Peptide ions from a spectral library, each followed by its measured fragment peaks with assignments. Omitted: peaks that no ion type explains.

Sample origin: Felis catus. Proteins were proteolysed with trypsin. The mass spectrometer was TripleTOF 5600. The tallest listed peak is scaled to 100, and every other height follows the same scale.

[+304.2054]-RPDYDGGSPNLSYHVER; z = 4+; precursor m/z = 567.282
110.071;82 imm. H | 136.075;56 imm. Y
175.116;63 y1+ | 270.652;24 y4++
287.139;20 y2-NH3+ | 304.163;34 y2+
305.213;18 cleaved tag | 403.233;42 y3+
461.313;33 b1+ | 476.242;44 b5++
523.268;20 y4-NH3+ | 540.288;44 y4+
673.390;31 b3+ | 682.331;15 b10++
703.346;48 y5+ | 790.385;58 y6+
903.458;41 y7+ | 951.470;29 b5+
1008.490;53 b6+ | 1065.524;55 b7+
1124.555;27 a8+ | 1134.547;45 b8-H2O+
1152.560;100 b8+
How sure: firm

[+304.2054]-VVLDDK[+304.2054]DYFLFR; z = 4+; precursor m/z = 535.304
136.075;18 imm. Y | 158.092;14 y1-NH3+
175.120;18 y1+ | 283.159;12 y4-NH3++
305.162;18 y2-NH3+ | 376.292;12 a1+
404.284;100 b1+ | 435.280;13 y3+
475.358;8 a2+ | 503.342;54 b2+
582.331;27 y4+ | 745.405;32 y5+
860.414;7 y6+ | 1292.731;10 y7+
1522.783;12 y9+
How sure: firm

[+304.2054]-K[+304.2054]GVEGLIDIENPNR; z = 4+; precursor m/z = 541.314
175.120;35 y1+ | 229.118;10 internal-VE
272.131;10 y2-NH3+ | 305.211;22 cleaved tag
369.189;38 y3-NH3+ | 386.216;64 y3+
483.238;8 y4-NH3+ | 500.256;69 y4+
596.886;15 b6++ | 611.279;13 y5-H2O+
629.292;44 y5+ | 737.508;31 b1+
742.381;25 y6+ | 794.535;47 b2+
857.401;33 y7+ | 865.600;33 a3+
893.595;26 b3+ | 1022.640;40 b4+
1079.658;100 b5+ | 1420.871;28 b8+
How sure: firm

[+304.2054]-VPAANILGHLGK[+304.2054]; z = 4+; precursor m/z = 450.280
110.071;61 imm. H | 240.134;24 internal-PAA
299.170;17 internal-ANI | 305.211;53 cleaved tag
308.173;11 internal-LGH | 404.287;83 b1+
408.255;10 y5++ | 508.331;100 y2+
572.369;15 b3+ | 621.431;32 y3+
815.492;27 y5+ | 928.576;10 y6+
How sure: firm

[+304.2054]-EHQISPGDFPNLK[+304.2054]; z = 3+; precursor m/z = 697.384
110.072;21 imm. H | 212.102;33 internal-PN
270.108;70 internal-PGD | 305.210;26 cleaved tag
325.189;15 internal-PNL | 357.142;23 internal-SPGD
388.252;11 y4++ | 406.256;13 a1+
417.174;13 internal-PGDF | 434.254;92 b1+
441.239;20 b5-H2O++ | 451.313;91 y1+
543.315;45 a2+ | 564.394;34 y2+
571.314;100 b2+ | 661.421;11 y3-NH3+
671.385;18 a3+ | 678.446;28 y3+
699.371;72 b3+ | 775.508;37 y4+
784.458;15 a4+ | 812.454;13 b4+
881.471;42 b5-H2O+ | 899.487;27 b5+
922.561;20 y5+ | 1168.590;49 b8+
How sure: firm